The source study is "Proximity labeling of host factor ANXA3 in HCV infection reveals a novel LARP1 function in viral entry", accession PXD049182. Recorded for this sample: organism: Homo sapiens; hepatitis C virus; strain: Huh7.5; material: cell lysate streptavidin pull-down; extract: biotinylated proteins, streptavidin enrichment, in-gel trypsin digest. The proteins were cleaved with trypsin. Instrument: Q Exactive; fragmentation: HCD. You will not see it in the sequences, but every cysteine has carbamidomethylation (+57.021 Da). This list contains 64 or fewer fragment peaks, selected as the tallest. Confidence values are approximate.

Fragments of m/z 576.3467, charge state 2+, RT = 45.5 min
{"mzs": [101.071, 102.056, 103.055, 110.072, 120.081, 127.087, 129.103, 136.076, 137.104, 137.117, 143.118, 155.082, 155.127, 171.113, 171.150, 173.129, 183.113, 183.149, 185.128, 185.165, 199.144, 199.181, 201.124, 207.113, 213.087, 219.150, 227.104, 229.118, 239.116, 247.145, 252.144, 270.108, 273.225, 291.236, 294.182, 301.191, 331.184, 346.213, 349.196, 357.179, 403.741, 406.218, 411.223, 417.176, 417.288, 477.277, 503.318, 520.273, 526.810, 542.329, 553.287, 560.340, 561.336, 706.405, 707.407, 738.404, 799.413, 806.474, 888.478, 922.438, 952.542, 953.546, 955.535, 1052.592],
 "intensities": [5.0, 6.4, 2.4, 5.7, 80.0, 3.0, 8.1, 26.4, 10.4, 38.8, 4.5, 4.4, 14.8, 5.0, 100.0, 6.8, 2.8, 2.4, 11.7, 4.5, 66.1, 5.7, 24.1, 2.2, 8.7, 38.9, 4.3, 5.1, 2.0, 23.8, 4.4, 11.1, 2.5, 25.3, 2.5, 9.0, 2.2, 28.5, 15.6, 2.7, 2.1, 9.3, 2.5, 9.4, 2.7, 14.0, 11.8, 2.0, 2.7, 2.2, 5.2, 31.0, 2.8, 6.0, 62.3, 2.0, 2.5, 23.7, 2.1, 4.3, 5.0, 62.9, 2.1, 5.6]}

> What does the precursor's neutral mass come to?
1150.679 Da [(m/z − 1.00728) × 2].

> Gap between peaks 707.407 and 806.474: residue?
Observed 99.067, residue mass 99.068, matched to valine (V).

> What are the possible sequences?
VVFVFGPDK(+8)K(+8) 99%

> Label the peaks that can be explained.
120.081 [Imm-F], 127.087 [internal GP-CO], 137.117 [y1-H2O], 155.082 [internal GP], 155.127 [y1], 171.150 [a2], 199.144 [b2], 213.087 [internal PD], 219.150 [internal VF-CO], 247.145 [internal VF], 252.144 [internal DK(+8)], 270.108 [internal GPD], 273.225 [y2-H2O], 291.236 [y2], 346.213 [b3], 349.196 [internal PDK(+8)], 403.741 [y7^2], 406.218 [internal GPDK(+8)], 417.176 [internal FGPD], 477.277 [y8^2], 503.318 [y4], 526.810 [y9^2], 542.329 [y5-H2O], 560.340 [y5], 707.407 [y6], 806.474 [y7], 953.546 [y8]

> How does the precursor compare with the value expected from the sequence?
The error is +5.8 ppm, given a calculated m/z of 576.3433.